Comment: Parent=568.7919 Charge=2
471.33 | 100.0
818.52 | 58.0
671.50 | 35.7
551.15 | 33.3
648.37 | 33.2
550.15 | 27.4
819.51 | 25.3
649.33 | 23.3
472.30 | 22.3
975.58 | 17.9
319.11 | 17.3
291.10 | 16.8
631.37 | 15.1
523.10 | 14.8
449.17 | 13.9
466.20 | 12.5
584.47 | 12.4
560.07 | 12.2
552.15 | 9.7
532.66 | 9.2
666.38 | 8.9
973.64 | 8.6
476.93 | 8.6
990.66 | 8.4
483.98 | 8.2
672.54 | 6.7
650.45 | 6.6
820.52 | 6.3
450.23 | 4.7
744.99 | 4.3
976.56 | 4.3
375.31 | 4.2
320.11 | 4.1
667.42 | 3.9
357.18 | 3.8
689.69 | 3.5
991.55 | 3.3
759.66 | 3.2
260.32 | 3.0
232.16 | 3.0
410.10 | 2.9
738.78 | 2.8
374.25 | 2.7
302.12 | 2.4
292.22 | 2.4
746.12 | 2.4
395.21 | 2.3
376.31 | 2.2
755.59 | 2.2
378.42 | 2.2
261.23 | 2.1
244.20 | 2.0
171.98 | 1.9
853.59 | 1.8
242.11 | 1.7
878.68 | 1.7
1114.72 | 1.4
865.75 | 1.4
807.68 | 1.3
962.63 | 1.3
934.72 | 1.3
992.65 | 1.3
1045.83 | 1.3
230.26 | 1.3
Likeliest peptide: [Carbamidomethyl]-NFM[Oxidation]SLPNIK
Conf.: 70%
Precursor neutral mass: 1135.569 Da
Explained peaks: 260.32 is y2 +IK, 374.25 is y3 +N, 471.33 is y4 +P, 584.47 is y5 +L, 671.50 is y6 +S, 818.52 is y7 +M[Oxidation], 319.11 is b2 +[Carbamidomethyl]-NF, 466.20 is b3 +M[Oxidation], 666.38 is b5 +SL, 990.66 is b8 +PNI, 302.12 is b2-NH3, 449.17 is b3-NH3, 648.37 is b5-H2O, 291.10 is a2, 560.07 is prec-H2O^2, 450.23 is b3-NH3 M+1, 472.30 is y4 M+1, 667.42 is b5 M+1, 672.54 is y6 M+1, 819.51 is y7 M+1, 991.55 is b8 M+1

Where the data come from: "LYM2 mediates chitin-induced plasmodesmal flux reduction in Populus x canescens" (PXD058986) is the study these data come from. Organism of origin: Populus tremula x Populus alba. Recorded for this sample: strain: INRA 717-1B4; material: leaf; extract: chitin bead affinity pull-down, SDS-PAGE gel slice in-gel tryptic digest. The digesting enzyme was trypsin. The mass spectrometer used for acquisition was LTQ Orbitrap Velos. Fragments were measured at unit resolution, so match them within 0.5 m/z.